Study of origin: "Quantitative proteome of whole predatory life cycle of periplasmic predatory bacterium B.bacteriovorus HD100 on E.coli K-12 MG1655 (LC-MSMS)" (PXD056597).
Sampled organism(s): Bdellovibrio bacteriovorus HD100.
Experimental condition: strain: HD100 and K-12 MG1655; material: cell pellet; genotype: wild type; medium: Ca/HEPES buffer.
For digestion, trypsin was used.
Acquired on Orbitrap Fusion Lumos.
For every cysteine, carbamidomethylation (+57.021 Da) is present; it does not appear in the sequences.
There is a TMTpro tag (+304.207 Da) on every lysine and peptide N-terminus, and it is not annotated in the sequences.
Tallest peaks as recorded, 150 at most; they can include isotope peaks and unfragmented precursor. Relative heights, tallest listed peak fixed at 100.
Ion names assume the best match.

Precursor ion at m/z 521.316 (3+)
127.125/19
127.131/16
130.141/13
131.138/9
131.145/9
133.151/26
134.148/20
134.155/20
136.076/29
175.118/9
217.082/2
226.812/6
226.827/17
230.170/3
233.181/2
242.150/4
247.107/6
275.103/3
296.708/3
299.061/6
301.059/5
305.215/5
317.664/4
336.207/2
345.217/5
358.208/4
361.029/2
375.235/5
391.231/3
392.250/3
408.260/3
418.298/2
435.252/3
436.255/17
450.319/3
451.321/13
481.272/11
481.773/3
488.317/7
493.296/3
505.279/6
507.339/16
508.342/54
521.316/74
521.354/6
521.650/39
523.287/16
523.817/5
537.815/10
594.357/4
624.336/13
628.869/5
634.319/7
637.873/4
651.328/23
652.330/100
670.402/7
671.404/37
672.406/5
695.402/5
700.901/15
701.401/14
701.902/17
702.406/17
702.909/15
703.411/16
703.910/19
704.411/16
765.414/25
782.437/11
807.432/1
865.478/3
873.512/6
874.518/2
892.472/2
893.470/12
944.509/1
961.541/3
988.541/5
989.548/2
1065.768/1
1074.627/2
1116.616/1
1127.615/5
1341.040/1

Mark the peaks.
127.13 = reporter ion; 127.13 = reporter ion; 130.14 = reporter ion; 131.14 = reporter ion; 131.15 = reporter ion; 133.15 = reporter ion; 134.15 = reporter ion; 134.16 = reporter ion; 175.12 = y1; 305.22 = intact tag; 345.22 = b3++; 358.21 = y3-NH3; 375.24 = y3; 418.30 = b1; 481.27 = b6++; 481.77 = b6++ 13C; 488.32 = y4; 521.32 = precursor+++; 521.65 = precursor+++ 13C; 537.82 = b7++; 594.36 = b8++; 628.87 = b9-H2O++; 637.87 = b9++; 873.51 = y8; 874.52 = y8 13C; 944.51 = b6-NH3; 961.54 = b6; 988.54 = y9; 989.55 = y9 13C; 1074.63 = b7; 1127.62 = y10-NH3

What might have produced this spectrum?
IRDSANIISIR - confident
Likely also present: MSELQYGK [z=3] - 451.32 = y1; 508.34 = y2; 523.29 = b2; 652.33 = b3; 671.40 = y3; 765.41 = b4; 893.47 = b5